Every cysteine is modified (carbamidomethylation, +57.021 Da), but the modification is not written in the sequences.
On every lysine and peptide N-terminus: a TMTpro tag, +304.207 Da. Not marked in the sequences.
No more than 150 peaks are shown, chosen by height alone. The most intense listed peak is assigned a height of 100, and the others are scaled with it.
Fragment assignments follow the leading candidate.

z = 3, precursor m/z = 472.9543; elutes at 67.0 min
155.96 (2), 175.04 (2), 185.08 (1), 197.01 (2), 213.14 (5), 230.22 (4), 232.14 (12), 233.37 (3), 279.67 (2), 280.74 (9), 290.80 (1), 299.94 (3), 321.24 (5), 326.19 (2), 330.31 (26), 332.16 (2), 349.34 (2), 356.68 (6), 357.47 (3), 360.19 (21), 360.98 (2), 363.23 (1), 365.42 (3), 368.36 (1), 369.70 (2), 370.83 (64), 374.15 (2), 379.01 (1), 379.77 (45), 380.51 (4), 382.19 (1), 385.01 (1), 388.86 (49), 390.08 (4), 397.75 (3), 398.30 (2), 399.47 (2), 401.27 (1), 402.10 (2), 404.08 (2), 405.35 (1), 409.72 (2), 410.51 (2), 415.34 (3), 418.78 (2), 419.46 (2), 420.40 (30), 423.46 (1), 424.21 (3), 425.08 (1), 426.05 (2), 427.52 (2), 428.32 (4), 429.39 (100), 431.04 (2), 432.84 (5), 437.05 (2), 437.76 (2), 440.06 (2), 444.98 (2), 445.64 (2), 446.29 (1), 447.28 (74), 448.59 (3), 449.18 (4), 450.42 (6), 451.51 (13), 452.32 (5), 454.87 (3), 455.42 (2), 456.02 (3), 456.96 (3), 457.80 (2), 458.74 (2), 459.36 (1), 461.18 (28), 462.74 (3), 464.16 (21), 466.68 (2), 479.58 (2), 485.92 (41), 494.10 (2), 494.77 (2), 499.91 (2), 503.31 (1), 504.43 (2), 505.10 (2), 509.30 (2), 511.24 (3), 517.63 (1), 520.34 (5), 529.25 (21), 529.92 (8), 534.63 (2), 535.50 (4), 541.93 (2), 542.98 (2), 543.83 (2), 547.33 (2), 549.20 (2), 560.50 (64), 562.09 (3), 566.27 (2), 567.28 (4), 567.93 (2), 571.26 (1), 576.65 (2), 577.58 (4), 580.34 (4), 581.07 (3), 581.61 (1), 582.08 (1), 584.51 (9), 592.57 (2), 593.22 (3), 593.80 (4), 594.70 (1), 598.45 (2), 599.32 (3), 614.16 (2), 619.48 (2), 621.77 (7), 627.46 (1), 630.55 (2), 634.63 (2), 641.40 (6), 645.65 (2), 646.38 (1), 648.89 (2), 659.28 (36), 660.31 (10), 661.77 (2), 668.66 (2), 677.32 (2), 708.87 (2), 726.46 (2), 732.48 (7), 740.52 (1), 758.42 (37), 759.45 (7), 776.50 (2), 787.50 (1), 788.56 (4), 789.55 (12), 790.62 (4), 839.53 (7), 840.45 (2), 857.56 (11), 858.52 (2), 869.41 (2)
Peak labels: y_2 +GR at 232.14 | y_3 +Q at 360.19 | y_4 +S at 447.28 | y_5 +I at 560.50 | y_5^2 at 280.74 | y_6^2 +V at 330.31 | b_2 +GV at 461.18 | b_6 at 857.56 | b_6^2 at 429.39 | b_7^2 +I at 485.92 | b_8^2 +S at 529.25 | b_6-H2O^2 at 420.40 | b_9-H2O^2 at 584.51 | b_5-H2O^2 or y_7-H2O^2 at 370.83 | y_7^2 or b_5^2 at 379.77 | y_6 or b_4 at 659.28 | y_7 or b_5 at 758.42 | b_6 M+1 at 858.52
Plausible peptides: {"GVPTVVISQGR": "99%"}
Theoretical neutral mass: 1415.8421 Da
Error: -0.7 ppm
Intensity explained: 59%
Bonds covered: 6 of 10
Order not fixed by the main ion series: G1-V2, P3-V5, G10-R11

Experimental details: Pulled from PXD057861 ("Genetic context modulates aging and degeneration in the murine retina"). Source organism: Mus musculus. Sample details: material: retina; mixed conditions: nine mouse strains at 4, 12 and 18 months, both sexes, plus pooled carrier channel. The digestion used trypsin. Mass spectrometer: Orbitrap Eclipse. Fragmentation method: CID. Fragment tolerance: 0.5 m/z.